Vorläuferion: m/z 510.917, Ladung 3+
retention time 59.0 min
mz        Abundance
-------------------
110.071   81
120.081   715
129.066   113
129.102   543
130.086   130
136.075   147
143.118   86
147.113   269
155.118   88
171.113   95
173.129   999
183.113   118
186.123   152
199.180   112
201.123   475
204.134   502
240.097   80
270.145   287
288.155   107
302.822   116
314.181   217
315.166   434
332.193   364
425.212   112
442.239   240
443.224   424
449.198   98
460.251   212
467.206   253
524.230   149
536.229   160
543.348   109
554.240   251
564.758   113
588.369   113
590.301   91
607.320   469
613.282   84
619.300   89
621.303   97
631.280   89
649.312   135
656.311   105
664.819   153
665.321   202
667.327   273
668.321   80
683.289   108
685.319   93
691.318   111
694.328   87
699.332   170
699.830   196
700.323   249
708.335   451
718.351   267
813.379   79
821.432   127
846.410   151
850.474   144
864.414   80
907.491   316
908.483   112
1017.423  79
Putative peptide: ISSLLEEQFQQGK with an aluminium ion in place of three protons (+23.958 Da); the site is not settled, 0.90
Protein match: Small ribosomal subunit protein eS8 (Rps8, P62242)
Precursor neutral mass: 1529.729 Da
Fragment assignments: 147.11 (y1) | 204.13 (y2) | 332.19 (y3) | 460.25 (y4) | 607.32 (y5) | 864.41 (y7) | 1017.42 (y8) | 201.12 (b2) | 288.16 (b3) | 667.33 (b6) | 129.10 (y1-H2O) | 130.09 (y1-NH3) | 186.12 (y2-H2O) | 314.18 (y3-H2O) | 315.17 (y3-NH3) | 442.24 (y4-H2O) | 443.22 (y4-NH3) | 718.35 (y6-NH3) | 846.41 (y7-H2O) | 700.32 (y12-H2O^2) | 183.11 (b2-H2O) | 270.15 (b3-H2O) | 649.31 (b6-H2O) | 173.13 (a2) | 467.21 (internal SLLE[+23.9581]) | 120.08 (imm(F))

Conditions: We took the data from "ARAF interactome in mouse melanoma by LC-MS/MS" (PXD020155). The sample was sourced from Mus musculus. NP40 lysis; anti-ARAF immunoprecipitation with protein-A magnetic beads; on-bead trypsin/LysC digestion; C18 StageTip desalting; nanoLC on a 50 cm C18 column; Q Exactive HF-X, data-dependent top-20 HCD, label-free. Conditions of this sample: strain: NRAS-mutated mouse melanoma cells; material: cultured melanoma cells; medium: HAM F-12 with 10% fetal bovine serum; extract: anti-ARAF immunoprecipitation, on-bead tryptic digest. Digestion: trypsin. The instrument in this experiment was Q Exactive HF-X; ions were fragmented by HCD.